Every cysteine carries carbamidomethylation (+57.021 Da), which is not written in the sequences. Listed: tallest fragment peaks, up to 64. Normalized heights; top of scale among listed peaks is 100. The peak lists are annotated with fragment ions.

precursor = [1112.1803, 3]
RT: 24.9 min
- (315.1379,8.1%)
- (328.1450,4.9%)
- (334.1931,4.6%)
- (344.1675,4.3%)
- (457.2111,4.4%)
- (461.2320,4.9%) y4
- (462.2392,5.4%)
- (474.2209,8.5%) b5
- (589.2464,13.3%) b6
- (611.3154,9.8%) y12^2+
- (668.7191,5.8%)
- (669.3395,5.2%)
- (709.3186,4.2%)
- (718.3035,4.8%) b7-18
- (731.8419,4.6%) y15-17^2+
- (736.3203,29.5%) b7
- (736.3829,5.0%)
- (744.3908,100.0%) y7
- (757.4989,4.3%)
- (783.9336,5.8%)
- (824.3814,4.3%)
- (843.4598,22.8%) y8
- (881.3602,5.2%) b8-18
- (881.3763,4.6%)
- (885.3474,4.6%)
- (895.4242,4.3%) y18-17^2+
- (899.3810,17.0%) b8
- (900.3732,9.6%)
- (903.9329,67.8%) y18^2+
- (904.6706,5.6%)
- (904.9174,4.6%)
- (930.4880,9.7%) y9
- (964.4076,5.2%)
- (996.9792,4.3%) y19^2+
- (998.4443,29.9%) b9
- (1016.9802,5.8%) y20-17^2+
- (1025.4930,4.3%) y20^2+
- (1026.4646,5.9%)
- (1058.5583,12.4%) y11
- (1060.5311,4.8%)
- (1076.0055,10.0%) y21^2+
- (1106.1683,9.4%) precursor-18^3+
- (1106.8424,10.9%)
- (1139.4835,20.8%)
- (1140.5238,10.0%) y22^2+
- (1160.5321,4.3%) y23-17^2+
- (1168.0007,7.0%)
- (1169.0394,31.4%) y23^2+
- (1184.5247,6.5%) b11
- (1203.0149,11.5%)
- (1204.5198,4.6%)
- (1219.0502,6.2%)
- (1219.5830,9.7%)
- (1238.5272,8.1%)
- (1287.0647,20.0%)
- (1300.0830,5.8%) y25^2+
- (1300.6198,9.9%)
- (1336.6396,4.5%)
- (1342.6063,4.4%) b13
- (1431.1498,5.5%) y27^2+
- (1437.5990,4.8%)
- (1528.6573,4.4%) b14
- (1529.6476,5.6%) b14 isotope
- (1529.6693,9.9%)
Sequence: GSTDIDFYVGETGWPTEGSNYGASVPSVENAK
Probability correct: 99%
Molecular formula: C146H212N36O54; Theoretical neutral mass: 3333.4950 Da; Error: +7.2 ppm; Matched intensity: 66%; From protein: glucan 1,3-beta-glucosidase (BOH78_2598, A0A099P0V1); Protein positions: 221-252; Taxon: Pichia kudriavzevii; Order not fixed by the main ion series: G1-I5, P15-N20, G22-A23, P26-V28, E29-K32

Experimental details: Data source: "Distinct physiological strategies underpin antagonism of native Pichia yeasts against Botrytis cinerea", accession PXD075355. The study's record names Pichia kudriavzevii and Pichia kluyveri. Recorded for this sample: material: cells from culture; treatment: mono-culture. Peptides were generated by digestion with trypsin. The instrument used was timsTOF Pro.